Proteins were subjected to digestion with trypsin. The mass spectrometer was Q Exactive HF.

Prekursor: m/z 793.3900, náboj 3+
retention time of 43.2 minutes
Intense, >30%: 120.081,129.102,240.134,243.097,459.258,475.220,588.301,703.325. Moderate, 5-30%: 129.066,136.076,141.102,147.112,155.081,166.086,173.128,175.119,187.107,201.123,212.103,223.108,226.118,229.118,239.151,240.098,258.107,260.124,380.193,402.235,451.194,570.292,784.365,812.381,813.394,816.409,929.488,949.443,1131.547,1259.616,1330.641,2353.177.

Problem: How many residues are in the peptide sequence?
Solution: Peptide length = 23 residues.

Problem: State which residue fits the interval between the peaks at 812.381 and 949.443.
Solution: The separation is 137.062, consistent with histidine (H) at residue mass 137.059.

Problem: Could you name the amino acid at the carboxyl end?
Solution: Lysine, K.

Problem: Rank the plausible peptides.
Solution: [Acetyl]-AEQKPSEHVAGASDIIDEGPSAK (99%)

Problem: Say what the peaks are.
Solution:
| m/z | ion |
|---|---|
| 129.102 | y(1)-H2O |
| 459.258 | y(5) |
| 588.301 | y(6) |
| 703.325 | y(7) |
| 243.097 | b(2) |
| 475.220 | b(8)++ |
| 812.381 | b(7) |
| 240.098 | int. EQ-H2O |
| 451.194 | int. PSEH |
| 949.443 | b(8) |
| 1330.641 | y(14) |
| 258.107 | int. EQ |
| 201.123 | y(2)-NH3 |
| 816.409 | y(8) |
| 155.081 | int. GP |
| 402.235 | y(4) |
| 129.066 | int. AG |
| 147.112 | y(1) |
| 570.292 | y(6)-H2O |
| 1259.616 | y(13) |
| 1131.547 | y(11) |
| 929.488 | y(9) |
| 229.118 | int. DI |

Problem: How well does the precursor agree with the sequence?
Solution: Theoretical m/z 793.3872; mass error +3.5 ppm.

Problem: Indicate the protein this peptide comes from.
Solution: H/ACA ribonucleoprotein complex non-core subunit NAF1 (CNMCM8927_001570, A0AAN5YHV4, Aspergillus lentulus), residues 2 to 24; number of other genes with the same peptide: 1.